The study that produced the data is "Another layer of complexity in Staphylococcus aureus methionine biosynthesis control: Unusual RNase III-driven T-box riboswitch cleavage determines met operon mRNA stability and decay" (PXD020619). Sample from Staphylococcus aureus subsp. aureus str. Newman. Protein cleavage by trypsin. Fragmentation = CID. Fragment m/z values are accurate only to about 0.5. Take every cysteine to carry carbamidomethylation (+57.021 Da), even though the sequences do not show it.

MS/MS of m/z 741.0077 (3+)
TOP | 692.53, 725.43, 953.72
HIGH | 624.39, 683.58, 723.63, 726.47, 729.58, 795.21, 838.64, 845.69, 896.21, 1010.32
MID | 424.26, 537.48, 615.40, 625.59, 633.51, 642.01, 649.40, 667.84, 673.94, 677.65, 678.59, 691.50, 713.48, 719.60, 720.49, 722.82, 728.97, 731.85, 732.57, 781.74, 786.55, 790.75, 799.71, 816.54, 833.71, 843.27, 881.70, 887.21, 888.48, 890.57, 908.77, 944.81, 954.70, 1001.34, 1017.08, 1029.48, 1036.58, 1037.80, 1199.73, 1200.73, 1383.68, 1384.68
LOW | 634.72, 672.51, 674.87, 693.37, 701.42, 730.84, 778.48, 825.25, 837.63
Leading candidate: SDIDTTYKDDNDITSIYNK
Estimated confidence: very high, 99%
Runners-up: -
Molecular formula: C94H145N23O39 | Calculated monoisotopic mass: 2220.0070 Da | Precursor mass error: -2.6 ppm | Share of listed intensity explained: 69% | Bond coverage: 11 of 18 | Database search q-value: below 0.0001 | From protein: Phage cI-like repressor (NWMN_1921, A0A0H3KDZ7) | Protein positions: 65-83
Marked peaks: y6 = 725.43, y8 or y16++ = 953.72, b12++ = 692.53, y17++ = 1010.32, y6 isotope = 726.47, y15++ = 896.21, y5 = 624.39, y14++ = 845.69, b12-H2O++ = 683.58, y13++ = 795.21, y7 = 838.64, y16-H2O++ = 944.81, b14++ = 799.71, y15-H2O++ = 887.21, y12++ = 713.48, y17-H2O++ = 1001.34, b12 = 1383.68, b15++ = 843.27, b16-H2O++ = 890.57, y3 = 424.26, b6 = 633.51, y4 = 537.48, b12 isotope = 1384.68, b6-H2O = 615.40, y11++ = 649.40, b7-H2O = 778.48